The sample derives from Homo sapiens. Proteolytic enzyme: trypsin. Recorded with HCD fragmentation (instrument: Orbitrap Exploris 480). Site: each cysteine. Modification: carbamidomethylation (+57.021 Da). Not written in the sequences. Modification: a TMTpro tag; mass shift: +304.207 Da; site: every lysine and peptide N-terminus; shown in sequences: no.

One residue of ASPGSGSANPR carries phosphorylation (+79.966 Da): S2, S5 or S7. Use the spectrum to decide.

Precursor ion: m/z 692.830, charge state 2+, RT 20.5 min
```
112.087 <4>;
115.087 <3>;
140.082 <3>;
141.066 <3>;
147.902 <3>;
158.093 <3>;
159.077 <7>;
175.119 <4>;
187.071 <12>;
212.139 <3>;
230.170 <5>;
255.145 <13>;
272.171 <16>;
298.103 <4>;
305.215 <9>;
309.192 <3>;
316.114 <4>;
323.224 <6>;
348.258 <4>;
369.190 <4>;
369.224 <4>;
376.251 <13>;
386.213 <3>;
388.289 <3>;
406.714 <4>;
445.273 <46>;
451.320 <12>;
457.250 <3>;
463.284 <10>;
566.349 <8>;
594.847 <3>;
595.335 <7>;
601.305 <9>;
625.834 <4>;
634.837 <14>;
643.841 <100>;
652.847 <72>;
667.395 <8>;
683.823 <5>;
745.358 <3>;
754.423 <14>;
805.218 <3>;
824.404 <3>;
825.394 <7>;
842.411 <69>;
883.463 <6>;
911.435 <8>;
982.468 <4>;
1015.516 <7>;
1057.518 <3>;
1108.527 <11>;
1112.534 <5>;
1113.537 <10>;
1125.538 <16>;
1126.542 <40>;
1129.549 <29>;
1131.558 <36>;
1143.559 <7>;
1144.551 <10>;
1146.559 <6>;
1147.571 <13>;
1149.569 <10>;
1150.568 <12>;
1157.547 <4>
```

The ions y8+ at 745.358 and y9+ at 842.411 fit S2 and not S5. What is seen for y6+ at 601.305, y8+ at 745.358 and y9+ at 842.411 fits S2 and does not fit S7. It sits on S2: AS[+79.9663]PGSGSANPR.

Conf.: secure
Annotated peaks: 112.087 = immonium R-NH3; 141.066 = internal SA-H2O; 158.093 = y1-NH3+; 159.077 = internal SA; 175.119 = y1+; 255.145 = y2-NH3+; 272.171 = y2+; 305.215 = cleaved tag; 348.258 = a1+; 369.190 = y3-NH3+; 376.251 = b1+; 386.213 = y3+; 445.273 = b2-H3PO4+; 457.250 = y4+; 601.305 = y6+; 643.841 = parent-H3PO4++; 683.823 = parent-H2O++; 745.358 = y8+; 824.404 = y9-H2O+; 842.411 = y9+; 911.435 = y10-H3PO4+; 1015.516 = b9-H3PO4+